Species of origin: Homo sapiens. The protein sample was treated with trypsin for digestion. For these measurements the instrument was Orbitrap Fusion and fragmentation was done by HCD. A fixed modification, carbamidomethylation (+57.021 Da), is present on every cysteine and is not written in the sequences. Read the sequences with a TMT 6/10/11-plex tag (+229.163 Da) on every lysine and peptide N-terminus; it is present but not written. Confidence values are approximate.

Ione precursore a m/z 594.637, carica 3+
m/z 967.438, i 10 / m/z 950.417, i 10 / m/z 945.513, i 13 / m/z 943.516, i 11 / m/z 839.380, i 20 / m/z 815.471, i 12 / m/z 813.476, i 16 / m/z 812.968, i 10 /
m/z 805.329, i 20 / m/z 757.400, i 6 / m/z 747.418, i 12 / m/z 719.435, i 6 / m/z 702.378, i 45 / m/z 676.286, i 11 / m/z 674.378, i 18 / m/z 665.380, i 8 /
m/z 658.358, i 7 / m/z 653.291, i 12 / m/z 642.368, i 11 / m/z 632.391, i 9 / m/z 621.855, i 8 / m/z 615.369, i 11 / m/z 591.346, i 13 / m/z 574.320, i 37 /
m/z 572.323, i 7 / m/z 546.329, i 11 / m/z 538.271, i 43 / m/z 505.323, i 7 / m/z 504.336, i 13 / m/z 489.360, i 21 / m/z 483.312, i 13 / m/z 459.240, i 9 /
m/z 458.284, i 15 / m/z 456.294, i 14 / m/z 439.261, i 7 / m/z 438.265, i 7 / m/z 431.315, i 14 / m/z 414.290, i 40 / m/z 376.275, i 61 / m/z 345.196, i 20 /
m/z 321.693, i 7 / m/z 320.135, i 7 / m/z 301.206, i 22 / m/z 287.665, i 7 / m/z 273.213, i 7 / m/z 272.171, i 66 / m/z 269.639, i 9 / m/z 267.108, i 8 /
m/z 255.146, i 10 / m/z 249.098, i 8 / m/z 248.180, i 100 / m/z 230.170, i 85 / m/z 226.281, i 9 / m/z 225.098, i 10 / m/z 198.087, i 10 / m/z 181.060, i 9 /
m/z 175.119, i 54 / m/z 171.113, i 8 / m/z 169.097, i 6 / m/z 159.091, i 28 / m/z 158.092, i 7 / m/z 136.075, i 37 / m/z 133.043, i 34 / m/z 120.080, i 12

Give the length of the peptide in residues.
The peptide is 12 residues long.

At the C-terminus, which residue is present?
Arginine, symbol R.

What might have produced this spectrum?
1) ALCQLQWDHEPR (prob. 99%)

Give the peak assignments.
230.17 -> intact tag, 272.17 -> y2, 175.12 -> y1, 702.38 -> b4, 538.27 -> y4, 414.29 -> b2, 574.32 -> b3, 133.04 -> Imm-C(cam), 159.09 -> Imm-W, 301.21 -> b1, 839.38 -> y6, 653.29 -> y5, 546.33 -> a3, 943.52 -> b6, 967.44 -> y7, 950.42 -> y7-17, 255.15 -> y2-17, 269.64 -> y4^2+, 158.09 -> y1-17, 273.21 -> a1

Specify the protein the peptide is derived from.
ATP-dependent DNA helicase Q4 (RECQL4, O94761), residues 1006 to 1017.

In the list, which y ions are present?
y1, y2, y4, y5, y6 and y7.

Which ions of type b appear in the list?
b1, b2, b3, b4 and b6.

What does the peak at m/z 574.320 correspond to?
m/z 574.320 is due to b3, that is, the first 3 residues (ALC), charge 1+.